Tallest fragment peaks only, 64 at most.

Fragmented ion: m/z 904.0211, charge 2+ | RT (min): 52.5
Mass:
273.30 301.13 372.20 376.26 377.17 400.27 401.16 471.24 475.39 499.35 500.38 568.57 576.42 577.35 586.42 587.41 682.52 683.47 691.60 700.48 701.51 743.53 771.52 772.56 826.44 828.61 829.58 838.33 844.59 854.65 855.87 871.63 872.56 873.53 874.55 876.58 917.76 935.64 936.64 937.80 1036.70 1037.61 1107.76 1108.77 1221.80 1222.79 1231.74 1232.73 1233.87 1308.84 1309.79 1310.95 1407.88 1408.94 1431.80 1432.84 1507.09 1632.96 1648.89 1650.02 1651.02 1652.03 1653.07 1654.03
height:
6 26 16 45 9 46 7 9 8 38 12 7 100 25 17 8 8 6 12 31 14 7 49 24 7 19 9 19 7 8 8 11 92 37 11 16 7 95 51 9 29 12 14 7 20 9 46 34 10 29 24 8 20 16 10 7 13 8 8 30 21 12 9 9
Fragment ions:
376.26 → y1
475.39 → y2
576.42 → y3
691.60 → y4
838.33 → y5
935.64 → y6
1036.70 → y7
1107.76 → y8
1221.80 → y9
1308.84 → y10
1407.88 → y11
1507.09 → y12
301.13 → b1
400.27 → b2
499.35 → b3
586.42 → b4
700.48 → b5
771.52 → b6
872.56 → b7
1231.74 → b10
1431.80 → b12
917.76 → y6-H2O
568.57 → b4-H2O
682.52 → b5-H2O
854.65 → b7-H2O
273.30 → a1
372.20 → a2
471.24 → a3
743.53 → a6
844.59 → a7
377.17 → y1 isotope
401.16 → b2 isotope
500.38 → b3 isotope
577.35 → y3 isotope
587.41 → b4 isotope
701.51 → b5 isotope
772.56 → b6 isotope
873.53 → b7 isotope
936.64 → y6 isotope
1037.61 → y7 isotope
1108.77 → y8 isotope
1222.79 → y9 isotope
1232.73 → b10 isotope
1309.79 → y10 isotope
1408.94 → y11 isotope
1432.84 → b12 isotope
Assignment: (+229.16)-AVVSNATPFDTVK(+229.16) 99%
Monoisotopic mass: 1806.0293 Da; Cleavages seen: 12 of 12; Observed mass: 1806.028 Da; Residues whose order the peaks leave open: none

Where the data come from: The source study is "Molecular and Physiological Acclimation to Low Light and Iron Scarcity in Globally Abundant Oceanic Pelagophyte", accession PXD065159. Sampled organism(s): Pelagomonas calceolata. Sample details: strain: CCMP1756; material: cells; medium: Aquil synthetic seawater; mixed conditions: iron replete, deplete and resupply at high and low light, day and night, plus pooled reference; fraction: 3. The protein sample was treated with trypsin for digestion. The instrument in this experiment was LTQ Orbitrap Velos; ions were fragmented by CID. The fragment scans are low resolution (about ±0.5 m/z).